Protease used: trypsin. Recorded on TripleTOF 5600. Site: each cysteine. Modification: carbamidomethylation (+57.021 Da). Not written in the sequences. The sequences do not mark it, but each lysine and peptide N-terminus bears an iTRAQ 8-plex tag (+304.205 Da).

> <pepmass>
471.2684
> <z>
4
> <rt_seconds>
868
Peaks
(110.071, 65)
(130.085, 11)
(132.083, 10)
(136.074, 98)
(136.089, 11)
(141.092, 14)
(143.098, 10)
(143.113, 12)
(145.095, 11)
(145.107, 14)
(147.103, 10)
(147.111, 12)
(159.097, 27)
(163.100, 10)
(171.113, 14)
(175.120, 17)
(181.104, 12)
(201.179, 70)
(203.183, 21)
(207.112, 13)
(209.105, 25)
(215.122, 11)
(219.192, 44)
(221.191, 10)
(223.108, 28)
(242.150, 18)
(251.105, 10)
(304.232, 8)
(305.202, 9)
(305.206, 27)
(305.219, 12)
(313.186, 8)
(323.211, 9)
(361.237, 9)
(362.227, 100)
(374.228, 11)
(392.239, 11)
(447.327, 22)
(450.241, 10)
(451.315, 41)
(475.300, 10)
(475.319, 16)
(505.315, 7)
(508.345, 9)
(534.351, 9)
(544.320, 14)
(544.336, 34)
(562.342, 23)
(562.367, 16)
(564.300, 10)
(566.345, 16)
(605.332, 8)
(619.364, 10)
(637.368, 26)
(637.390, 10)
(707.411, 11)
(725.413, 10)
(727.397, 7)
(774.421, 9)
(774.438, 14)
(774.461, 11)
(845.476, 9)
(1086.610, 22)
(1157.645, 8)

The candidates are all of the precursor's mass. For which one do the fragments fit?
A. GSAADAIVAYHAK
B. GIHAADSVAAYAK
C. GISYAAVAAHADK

Which one? C, GISYAAVAAHADK.

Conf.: 99%
Peak labels: {"451.315": "y1", "566.345": "y2", "637.390": "y3", "774.438": "y4", "845.476": "y5", "1086.610": "y8", "1157.645": "y9", "362.227": "b1", "475.319": "b2", "562.342": "b3", "725.413": "b4", "619.364": "y3-H2O", "450.241": "y6-NH3++", "544.336": "b3-H2O", "707.411": "b4-H2O", "447.327": "a2", "534.351": "a3", "171.113": "internal-AV", "242.150": "internal-AAV", "313.186": "internal-AAVA", "110.071": "immonium H", "136.074": "immonium Y"}